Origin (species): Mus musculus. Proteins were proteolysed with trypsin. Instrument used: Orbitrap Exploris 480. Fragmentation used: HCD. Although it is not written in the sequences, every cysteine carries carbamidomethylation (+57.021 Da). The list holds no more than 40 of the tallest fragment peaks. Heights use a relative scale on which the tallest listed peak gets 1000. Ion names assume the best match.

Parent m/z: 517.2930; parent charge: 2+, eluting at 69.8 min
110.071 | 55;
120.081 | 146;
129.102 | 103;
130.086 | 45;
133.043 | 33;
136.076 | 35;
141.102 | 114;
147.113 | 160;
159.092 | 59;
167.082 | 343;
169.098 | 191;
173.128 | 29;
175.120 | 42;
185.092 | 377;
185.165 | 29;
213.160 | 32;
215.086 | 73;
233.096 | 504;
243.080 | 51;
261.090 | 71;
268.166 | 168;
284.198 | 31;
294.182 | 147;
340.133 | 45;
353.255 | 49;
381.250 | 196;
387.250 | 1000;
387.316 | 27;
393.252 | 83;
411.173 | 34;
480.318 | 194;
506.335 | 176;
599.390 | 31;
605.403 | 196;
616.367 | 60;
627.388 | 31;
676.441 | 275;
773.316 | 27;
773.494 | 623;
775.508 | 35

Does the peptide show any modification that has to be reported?
No.

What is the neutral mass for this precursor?
1032.571 Da, the result of (m/z minus 1.00728) times 2.

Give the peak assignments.
120.081 [immonium F] | 129.102 [y1-H2O] | 130.086 [y1-NH3] | 141.102 [int(PA-CO)] | 147.113 [y1] | 169.098 [int(PA)] | 185.165 [int(VL-CO)] | 213.160 [int(VL)] | 233.096 [a2] | 243.080 [b2-H2O] | 261.090 [b2] | 268.166 [int(PAV)] | 284.198 [int(AVL)] | 294.182 [y2] | 340.133 [b3-H2O] | 381.250 [int(PAVL)] | 387.250 [y7^2+] | 393.252 [y3] | 411.173 [b4-H2O] | 480.318 [int(PAVLV)] | 506.335 [y4] | 605.403 [y5] | 627.388 [int(PAVLVF)] | 676.441 [y6] | 773.494 [y7]

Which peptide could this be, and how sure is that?
EMPAVLVFK - high

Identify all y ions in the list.
y1, y2, y3, y4, y5, y6 and y7.